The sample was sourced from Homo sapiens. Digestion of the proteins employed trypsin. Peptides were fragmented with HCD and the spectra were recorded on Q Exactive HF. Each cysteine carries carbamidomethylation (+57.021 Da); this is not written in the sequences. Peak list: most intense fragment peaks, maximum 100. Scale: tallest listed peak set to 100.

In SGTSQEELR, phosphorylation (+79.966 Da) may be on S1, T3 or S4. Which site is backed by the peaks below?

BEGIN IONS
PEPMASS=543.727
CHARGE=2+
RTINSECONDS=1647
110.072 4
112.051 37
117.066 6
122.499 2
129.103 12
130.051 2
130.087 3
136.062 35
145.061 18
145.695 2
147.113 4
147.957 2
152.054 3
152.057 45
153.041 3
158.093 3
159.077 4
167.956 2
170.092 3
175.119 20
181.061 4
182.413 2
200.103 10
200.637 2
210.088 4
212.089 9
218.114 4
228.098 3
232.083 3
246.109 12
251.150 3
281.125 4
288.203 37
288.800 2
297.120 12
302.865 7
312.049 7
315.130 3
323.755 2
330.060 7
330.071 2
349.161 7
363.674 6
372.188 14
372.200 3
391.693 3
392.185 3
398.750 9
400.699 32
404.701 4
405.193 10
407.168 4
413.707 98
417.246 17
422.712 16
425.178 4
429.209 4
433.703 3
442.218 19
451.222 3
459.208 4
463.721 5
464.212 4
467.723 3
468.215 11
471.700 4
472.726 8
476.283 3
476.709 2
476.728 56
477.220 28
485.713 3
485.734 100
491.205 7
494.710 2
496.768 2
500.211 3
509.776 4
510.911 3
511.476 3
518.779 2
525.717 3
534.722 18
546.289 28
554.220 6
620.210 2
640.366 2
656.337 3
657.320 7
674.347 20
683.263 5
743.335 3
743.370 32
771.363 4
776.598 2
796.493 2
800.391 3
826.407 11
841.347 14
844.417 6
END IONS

The modification is located at S4, i.e. SGTS[+79.9663]QEELR. S4 accounts for b3+ at 246.109 and y6+ at 841.347, which T3 cannot do. What is seen for b2+ at 145.061, b3+ at 246.109 and y6+ at 841.347 fits S4 and does not fit S1.

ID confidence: 0.99
Identified fragments:
y1+ +R: 175.119
y2+ +L: 288.203
y3+ +E: 417.246
y4+ +E: 546.289
y5+ +Q: 674.347
y6+ +S[+79.9663]: 841.347
y7++ +T: 471.700
y8++ +G: 500.211
b2+ +SG: 145.061
b3+ +T: 246.109
y1-NH3+: 158.093
y5-H2O+: 656.337
y5-NH3+: 657.320
y6-H3PO4+: 743.370
y6-H3PO4++: 372.188
y7-H3PO4+: 844.417
y7-H3PO4++: 422.712
y8-H3PO4++: 451.222
y8-H2O++: 491.205
b3-H2O+: 228.098
b4-H3PO4+: 315.130
a2+: 117.066
a3+: 218.114
precursor-H2O++: 534.722